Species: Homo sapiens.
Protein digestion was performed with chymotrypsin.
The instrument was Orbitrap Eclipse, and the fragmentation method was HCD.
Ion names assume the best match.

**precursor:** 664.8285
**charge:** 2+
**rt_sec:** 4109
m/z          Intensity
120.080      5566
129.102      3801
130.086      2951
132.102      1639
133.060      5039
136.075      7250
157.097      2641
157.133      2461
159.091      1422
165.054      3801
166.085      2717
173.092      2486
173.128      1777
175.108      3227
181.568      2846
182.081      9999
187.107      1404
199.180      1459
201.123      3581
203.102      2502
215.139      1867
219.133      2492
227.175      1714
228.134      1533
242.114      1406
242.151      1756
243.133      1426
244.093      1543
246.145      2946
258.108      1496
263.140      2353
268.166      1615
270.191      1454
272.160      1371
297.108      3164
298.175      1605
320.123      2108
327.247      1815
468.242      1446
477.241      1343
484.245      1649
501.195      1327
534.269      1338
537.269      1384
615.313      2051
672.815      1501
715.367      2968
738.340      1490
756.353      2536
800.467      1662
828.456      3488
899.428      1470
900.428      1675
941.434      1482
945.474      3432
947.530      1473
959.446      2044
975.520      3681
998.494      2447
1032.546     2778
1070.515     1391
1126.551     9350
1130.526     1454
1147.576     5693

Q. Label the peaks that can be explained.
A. 120.080 [Imm-F], 136.075 [Imm-Y], 175.108 [a2], 182.081 [y1], 203.102 [b2], 215.139 [int(Q[+0.9840]I-28)], 228.134 [int(GAV)], 242.114 [b3-18], 243.133 [int(Q[+0.9840]I)], 297.108 [y2], 320.123 [int(FGD)], 501.195 [y4], 715.367 [b7], 828.456 [b8], 899.428 [y7], 900.428 [y7 isotope], 947.530 [a9], 975.520 [b9], 998.494 [y8], 1032.546 [b10], 1126.551 [y10], 1147.576 [b11]

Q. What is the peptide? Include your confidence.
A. TTGAVRQ[+0.9840]IFGDY
Probability: 0.99

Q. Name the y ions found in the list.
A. y1, y2, y4, y7, y8 and y10.

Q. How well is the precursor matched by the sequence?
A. The m/z calculates to 664.8277, so the error is +1.2 ppm.

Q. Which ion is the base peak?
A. m/z 182.081, ion y1, the last residue (Y), charge 1+.